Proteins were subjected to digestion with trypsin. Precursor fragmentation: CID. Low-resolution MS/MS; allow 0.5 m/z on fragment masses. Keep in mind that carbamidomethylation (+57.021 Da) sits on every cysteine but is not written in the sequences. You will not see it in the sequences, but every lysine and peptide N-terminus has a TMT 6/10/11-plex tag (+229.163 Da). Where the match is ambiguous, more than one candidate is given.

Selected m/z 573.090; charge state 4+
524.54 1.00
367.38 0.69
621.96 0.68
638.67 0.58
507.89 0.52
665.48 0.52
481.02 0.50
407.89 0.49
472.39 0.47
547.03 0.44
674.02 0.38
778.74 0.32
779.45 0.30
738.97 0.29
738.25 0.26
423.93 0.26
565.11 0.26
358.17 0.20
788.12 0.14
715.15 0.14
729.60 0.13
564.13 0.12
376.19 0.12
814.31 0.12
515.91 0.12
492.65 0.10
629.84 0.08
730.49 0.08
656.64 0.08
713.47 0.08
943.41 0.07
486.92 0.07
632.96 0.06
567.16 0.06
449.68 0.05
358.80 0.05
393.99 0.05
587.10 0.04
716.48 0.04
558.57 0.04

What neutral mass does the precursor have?
Take the m/z, subtract 1.00728, multiply what remains by 4, and you get 2288.331 Da.

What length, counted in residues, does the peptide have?
14 amino acid residues.

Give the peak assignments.
376.19 [y1 +K]; 367.38 [y2^2 +K]; 423.93 [y3^2 +I]; 638.67 [y7^2]; 674.02 [y8^2 +A]; 449.68 [y8^3]; 738.25 [y9^2 +E]; 492.65 [y9^3]; 788.12 [y10^2 +V]; 587.10 [b3 +TQQ]; 715.15 [b4 +Q]; 814.31 [b5 +V]; 943.41 [b6 +E]; 507.89 [b7^2 +A]; 621.96 [b9^2 +EV]; 665.48 [b10^2 +S]; 778.74 [b12^2 +NI]; 716.48 [y2-NH3]; 729.60 [y9-H2O^2]; 713.47 [b11-H2O^2]; 358.17 [y1-H2O or b4^2]; 629.84 [y7-NH3^2 or y7-H2O^2]

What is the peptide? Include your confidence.
1. TQQQVEAEVSNIKK - 0.99

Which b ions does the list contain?
b3, b4, b5, b6, b7, b9, b10 and b12.

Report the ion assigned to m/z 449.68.
The signal at m/z 449.68 corresponds to y8^3, namely the last 8 residues (AEVSNIKK), charge 3+.

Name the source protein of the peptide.
COP9 signalosome complex subunit 7b (Cops7b, Q8BV13), residues 205 to 218.

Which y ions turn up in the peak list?
y1, y2, y3, y7, y8, y9 and y10.